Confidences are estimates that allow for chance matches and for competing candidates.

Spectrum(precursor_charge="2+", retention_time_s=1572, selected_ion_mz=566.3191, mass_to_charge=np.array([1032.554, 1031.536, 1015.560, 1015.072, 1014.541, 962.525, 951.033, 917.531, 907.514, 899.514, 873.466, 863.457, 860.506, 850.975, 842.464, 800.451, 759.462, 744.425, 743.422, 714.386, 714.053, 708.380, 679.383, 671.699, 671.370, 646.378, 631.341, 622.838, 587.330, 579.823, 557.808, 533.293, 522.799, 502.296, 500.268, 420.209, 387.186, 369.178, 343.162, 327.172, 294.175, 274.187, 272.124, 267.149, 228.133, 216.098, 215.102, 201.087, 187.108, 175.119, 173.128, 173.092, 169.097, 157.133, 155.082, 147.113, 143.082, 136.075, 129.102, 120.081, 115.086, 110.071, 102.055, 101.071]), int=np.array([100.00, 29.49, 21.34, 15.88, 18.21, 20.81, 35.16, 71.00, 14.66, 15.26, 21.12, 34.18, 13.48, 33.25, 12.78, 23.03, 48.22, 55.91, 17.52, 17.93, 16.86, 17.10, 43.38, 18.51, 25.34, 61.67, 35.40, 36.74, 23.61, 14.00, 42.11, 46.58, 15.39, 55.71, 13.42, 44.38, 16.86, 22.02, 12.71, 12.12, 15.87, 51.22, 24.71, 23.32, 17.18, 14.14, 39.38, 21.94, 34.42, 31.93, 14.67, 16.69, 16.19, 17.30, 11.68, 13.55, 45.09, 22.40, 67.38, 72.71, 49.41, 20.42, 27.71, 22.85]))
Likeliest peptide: VDGTLLLSADK (confidence 0.99)
Calculated mass: 1130.6183 Da; Precursor error: +4.7 ppm; Matched intensity: 35%; Protein match: Glycoside hydrolase family 31 (Amuc_1008, B2UQU9); Organism: Akkermansia muciniphila
Assignments:
- y1-H2O, 129.10
- y1, 147.11
- a2, 187.11
- b2, 215.10
- y5++, 267.15
- b3, 272.12
- y4, 420.21
- y5, 533.29
- precursor-NH3++, 557.81
- y6, 646.38
- y7, 759.46
- y8, 860.51
- y9-H2O, 899.51
- y9, 917.53
- y10-H2O, 1014.54
- y10, 1032.55
Apparently also in the isolation window: VGTELEIDVR (2+, m/z 565.80): y1 175.12, y2 274.19, b4 387.19, b5 500.27, y4 502.30, y5 631.34, y6 744.43, y7 873.47, y9 1031.54

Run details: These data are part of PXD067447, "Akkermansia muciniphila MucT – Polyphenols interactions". The sample analysed here came from Akkermansia muciniphila ATCC BAA-835. Recorded for this sample: strain: MucT (ATCC BAA-835); material: cells; medium: basal medium; treatment: vehicle control; time: 21 h. Protease: trypsin. Which instrument and fragmentation? Orbitrap Exploris 480 and HCD.